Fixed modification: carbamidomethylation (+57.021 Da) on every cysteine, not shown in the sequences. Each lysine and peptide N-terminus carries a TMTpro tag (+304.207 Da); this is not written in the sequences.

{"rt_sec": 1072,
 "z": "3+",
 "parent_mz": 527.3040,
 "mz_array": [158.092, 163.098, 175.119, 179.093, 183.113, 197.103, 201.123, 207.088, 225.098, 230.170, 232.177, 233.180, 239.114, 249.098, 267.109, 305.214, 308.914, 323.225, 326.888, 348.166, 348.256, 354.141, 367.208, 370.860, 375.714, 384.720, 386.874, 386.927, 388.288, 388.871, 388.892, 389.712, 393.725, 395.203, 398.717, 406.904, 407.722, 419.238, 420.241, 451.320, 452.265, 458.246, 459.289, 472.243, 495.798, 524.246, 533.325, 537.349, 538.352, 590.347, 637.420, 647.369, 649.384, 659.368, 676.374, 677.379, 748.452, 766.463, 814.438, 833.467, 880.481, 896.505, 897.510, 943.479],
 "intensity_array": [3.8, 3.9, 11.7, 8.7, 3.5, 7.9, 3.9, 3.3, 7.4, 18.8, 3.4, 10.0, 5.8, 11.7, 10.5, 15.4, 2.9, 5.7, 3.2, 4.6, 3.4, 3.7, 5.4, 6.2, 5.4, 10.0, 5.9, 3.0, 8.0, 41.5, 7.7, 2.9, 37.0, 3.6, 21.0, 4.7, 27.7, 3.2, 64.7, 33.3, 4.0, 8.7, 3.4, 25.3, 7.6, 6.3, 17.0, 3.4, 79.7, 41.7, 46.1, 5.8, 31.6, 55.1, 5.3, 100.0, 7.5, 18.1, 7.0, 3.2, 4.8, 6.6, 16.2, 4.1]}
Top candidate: DLGSHEVSK (secure, 99%)
Mods: only the fixed ones | Theoretical neutral mass: 1578.8863 Da | Precursor error: +2.5 ppm | Share of listed intensity explained: 69% | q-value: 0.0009 | Order not fixed by the main ion series: none
Assigned peaks: int(SH-CO) = 197.10, int(SH-H2O) = 207.09, int(SH) = 225.10, int(HE-CO) = 239.11, int(HE-H2O) = 249.10, int(HE) = 267.11, cleaved tag = 305.21, int(SHE) = 354.14, int(LGSH) = 395.20, b5-H2O++ = 398.72, b5++ = 407.72, b1 = 420.24, y1 = 451.32, y5++ = 452.27, b6++ = 472.24, b2 = 533.33, y2 = 538.35, b3 = 590.35, y3 = 637.42, a4 = 649.38, b4-H2O = 659.37, b4 = 677.38, y4-H2O = 748.45, y4 = 766.46, b5 = 814.44, b6 = 943.48

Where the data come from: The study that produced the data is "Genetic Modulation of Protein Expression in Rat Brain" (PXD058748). The origin of the sample is Rattus norvegicus. Experimental condition: material: whole brain. The protein sample was treated with trypsin for digestion. Spectra were acquired by HCD fragmentation; the instrument was Orbitrap Fusion.